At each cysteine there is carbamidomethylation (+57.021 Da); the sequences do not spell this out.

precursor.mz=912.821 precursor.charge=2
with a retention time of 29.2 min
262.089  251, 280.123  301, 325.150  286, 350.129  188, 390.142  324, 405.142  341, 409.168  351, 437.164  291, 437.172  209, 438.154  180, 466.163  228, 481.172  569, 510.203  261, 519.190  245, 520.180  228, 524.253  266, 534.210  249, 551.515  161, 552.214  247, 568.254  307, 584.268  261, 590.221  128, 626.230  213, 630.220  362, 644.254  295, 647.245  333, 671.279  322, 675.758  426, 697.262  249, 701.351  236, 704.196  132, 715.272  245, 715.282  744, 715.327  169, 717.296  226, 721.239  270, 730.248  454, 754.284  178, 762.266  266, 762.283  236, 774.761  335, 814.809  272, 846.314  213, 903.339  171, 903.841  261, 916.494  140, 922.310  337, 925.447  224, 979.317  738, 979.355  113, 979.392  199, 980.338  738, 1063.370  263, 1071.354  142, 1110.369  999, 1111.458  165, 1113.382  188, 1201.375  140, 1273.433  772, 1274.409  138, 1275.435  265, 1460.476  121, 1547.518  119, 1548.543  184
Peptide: FMSDAYMGCDQEY(+79.97)K [0.99]
Chemical formula: C74H106N17O29PS3
Theoretical neutral mass: 1823.6242 Da
Organism: Homo sapiens
Order not fixed by the main ion series: F1-S3, Y13-K14
Peak identities: 1110.369 (y8) | 1273.433 (y9) | 979.317 (y7) | 481.172 (b4) | 730.248 (y11++) | 630.220 (y4-NH3) | 405.142 (internal-MSDA) | 922.310 (y6) | 647.245 (y4) | 390.142 (y2) | 437.164 (internal-SDAY) | 721.239 (y11-H2O++) | 762.266 (y5) | 1063.370 (b9) | 534.210 (b5-H2O) | 697.262 (b6-H2O) | 552.214 (b5) | 519.190 (y3) | 715.272 (b6) | 846.314 (b7) | 903.339 (b8)

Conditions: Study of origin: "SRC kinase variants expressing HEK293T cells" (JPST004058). The sample is from Homo sapiens. Sample conditions: strain: HEK293T; material: cell lysate; extract: TiO2 phosphopeptide enrichment. Protease for the digest: trypsin.